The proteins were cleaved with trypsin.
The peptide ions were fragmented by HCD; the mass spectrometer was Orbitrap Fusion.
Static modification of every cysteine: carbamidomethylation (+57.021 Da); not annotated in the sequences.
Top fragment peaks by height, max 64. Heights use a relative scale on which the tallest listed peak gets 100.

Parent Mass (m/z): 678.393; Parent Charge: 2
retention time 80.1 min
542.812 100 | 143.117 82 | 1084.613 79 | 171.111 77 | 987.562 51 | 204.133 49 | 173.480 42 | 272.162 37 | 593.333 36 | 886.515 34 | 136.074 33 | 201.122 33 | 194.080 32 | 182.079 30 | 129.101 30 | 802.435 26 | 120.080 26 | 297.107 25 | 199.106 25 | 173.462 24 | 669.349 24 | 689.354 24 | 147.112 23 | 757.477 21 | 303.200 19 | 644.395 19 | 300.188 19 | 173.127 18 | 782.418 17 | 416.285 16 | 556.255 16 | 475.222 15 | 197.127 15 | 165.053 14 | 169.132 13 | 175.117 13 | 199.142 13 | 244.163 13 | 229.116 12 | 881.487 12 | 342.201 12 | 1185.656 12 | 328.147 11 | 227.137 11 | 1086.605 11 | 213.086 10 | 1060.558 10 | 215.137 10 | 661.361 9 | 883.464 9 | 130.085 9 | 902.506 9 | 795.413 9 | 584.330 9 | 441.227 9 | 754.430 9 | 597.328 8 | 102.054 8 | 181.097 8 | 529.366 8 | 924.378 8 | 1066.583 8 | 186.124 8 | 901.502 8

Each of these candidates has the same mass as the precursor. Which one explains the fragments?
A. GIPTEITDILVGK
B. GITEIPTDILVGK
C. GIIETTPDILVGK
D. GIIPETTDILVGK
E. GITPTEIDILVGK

E, i.e. GITPTEIDILVGK. How many b and y ions does each candidate match? 10 for A, 12 for B, 9 for C, 9 for D and 15 for E.

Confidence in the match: confident
Matched peaks: 102.054 (imm E); 129.101 (y(1)-H2O); 130.085 (y(1)-NH3); 143.117 (a(2)); 147.112 (y(1)); 171.111 (b(2)); 181.097 (int TP-H2O); 186.124 (y(2)-H2O); 197.127 (int IT-H2O); 199.106 (int TP); 201.122 (int ID-CO); 204.133 (y(2)); 215.137 (int IT); 229.116 (int ID); 244.163 (a(3)); 272.162 (b(3)); 303.200 (y(3)); 328.147 (int PTE); 342.201 (int IDI); 416.285 (y(4)); 441.227 (int PTEI); 529.366 (y(5)); 542.812 (y(10) 2+); 556.255 (int PTEID); 584.330 (y(11)-H2O 2+); 593.333 (y(11) 2+); 644.395 (y(6)); 757.477 (y(7)); 886.515 (y(8)); 987.562 (y(9)); 1084.613 (y(10)); 1185.656 (y(11))